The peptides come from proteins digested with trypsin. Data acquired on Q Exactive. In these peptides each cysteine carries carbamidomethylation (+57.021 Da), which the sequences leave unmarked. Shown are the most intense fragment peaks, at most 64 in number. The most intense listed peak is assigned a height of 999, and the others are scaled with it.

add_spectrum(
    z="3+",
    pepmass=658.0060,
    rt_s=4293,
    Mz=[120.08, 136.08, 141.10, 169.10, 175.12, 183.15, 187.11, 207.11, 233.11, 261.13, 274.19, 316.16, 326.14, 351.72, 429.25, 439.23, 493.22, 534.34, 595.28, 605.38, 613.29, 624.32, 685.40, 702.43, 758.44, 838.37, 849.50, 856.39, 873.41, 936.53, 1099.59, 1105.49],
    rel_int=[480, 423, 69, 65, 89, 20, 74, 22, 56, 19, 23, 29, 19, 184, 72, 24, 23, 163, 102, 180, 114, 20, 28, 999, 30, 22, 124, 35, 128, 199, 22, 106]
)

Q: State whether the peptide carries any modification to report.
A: No modification to report.

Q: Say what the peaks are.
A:
| m/z | ion |
|---|---|
| 175.12 | y1 |
| 274.19 | y2 |
| 534.34 | y4 |
| 605.38 | y5 |
| 702.43 | y6 |
| 351.72 | y6^2 |
| 849.50 | y7 |
| 936.53 | y8 |
| 1099.59 | y9 |
| 439.23 | b4 |
| 613.29 | b6 |
| 873.41 | b8 |
| 685.40 | y6-NH3 |
| 595.28 | b6-H2O |
| 856.39 | b8-NH3 |
| 1105.49 | b10-H2O |
| 183.15 | a2 |
| 141.10 | internal PA-CO |
| 169.10 | internal PA |
| 261.13 | internal PY |
| 316.16 | internal FPA |
| 429.25 | internal PAFL |
| 120.08 | immonium F |
| 136.08 | immonium Y |

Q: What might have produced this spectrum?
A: LPNNSSPYYSFPAFLVR (99%)

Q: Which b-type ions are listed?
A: b4, b6 and b8.

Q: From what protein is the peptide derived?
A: Hypothetical sulfate ABC transporter, sulfate-binding protein (BruAb1_1330, Q57CH1), residues 109 to 125.

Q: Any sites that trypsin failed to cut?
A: No missed cleavages.